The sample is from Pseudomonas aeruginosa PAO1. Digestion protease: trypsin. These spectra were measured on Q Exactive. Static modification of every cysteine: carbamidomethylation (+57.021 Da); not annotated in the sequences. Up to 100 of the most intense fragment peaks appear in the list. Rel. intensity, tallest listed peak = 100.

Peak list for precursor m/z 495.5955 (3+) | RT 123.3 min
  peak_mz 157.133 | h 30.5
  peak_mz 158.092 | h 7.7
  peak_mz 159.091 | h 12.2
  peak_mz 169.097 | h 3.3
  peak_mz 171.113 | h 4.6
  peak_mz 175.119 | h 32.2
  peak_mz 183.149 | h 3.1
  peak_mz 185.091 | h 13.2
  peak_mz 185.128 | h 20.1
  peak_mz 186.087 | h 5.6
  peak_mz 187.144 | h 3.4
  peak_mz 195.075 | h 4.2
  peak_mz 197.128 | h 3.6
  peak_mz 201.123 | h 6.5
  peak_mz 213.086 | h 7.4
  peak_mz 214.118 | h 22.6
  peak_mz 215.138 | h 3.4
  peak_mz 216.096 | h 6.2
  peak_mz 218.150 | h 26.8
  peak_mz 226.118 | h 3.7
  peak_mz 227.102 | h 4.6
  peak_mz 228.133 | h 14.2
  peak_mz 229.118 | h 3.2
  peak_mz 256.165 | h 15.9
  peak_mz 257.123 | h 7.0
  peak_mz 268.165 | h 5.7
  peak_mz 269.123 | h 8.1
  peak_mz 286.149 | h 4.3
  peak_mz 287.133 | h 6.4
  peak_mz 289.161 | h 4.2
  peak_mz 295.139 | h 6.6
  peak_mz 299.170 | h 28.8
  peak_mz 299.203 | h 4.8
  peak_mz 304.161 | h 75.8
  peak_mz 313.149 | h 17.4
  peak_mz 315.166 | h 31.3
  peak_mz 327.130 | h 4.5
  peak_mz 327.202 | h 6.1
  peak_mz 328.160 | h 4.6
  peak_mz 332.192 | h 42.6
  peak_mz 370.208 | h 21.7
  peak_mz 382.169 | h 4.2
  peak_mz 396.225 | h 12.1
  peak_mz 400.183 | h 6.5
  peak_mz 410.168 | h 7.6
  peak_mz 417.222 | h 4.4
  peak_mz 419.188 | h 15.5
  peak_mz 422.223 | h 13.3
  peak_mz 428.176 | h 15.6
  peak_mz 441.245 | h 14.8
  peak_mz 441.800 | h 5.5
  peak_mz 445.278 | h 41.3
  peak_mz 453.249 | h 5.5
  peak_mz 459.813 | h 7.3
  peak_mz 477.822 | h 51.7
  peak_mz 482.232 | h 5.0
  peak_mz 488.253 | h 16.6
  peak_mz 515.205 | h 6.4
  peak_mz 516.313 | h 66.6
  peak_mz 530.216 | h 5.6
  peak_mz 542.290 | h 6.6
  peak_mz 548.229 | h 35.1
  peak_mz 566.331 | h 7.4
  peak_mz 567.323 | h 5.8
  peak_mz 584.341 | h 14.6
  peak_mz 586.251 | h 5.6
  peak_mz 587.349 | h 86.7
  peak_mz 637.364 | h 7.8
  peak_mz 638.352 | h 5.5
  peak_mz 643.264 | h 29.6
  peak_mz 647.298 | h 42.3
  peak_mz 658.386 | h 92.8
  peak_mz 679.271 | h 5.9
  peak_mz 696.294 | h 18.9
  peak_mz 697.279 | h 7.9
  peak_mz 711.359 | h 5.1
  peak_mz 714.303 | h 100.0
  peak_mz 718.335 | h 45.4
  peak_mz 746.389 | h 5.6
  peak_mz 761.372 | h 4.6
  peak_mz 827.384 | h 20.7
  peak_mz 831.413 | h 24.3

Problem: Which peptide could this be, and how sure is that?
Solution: DPSQSAGAIAAALNAK (prob. 99%)

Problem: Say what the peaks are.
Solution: {"internal AI-CO": 157.13, "internal NA-CO": 158.09, "a2": 185.09, "internal AI": 185.13, "internal NA": 186.09, "b2-H2O": 195.08, "y2-NH3": 201.12, "b2": 213.09, "internal AAA": 214.12, "internal SQ": 216.10, "y2": 218.15, "internal LN": 228.13, "internal AIA": 256.17, "internal QSA-H2O": 269.12, "internal QSA": 287.13, "internal PSQ-H2O": 295.14, "internal ALN": 299.17, "internal PSQ": 313.15, "y3-NH3": 315.17, "internal AIAA": 327.20, "y3": 332.19, "internal AALN": 370.21, "a4": 400.18, "b4-H2O": 410.17, "b4": 428.18, "y4": 445.28, "b5": 515.21, "y5": 516.31, "b6": 586.25, "y6": 587.35, "b7": 643.26, "y7": 658.39, "b8-H2O": 696.29, "b8-NH3": 697.28, "b8": 714.30, "b9": 827.38}

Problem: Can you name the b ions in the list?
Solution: b2, b4, b5, b6, b7, b8 and b9.

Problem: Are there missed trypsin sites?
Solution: No.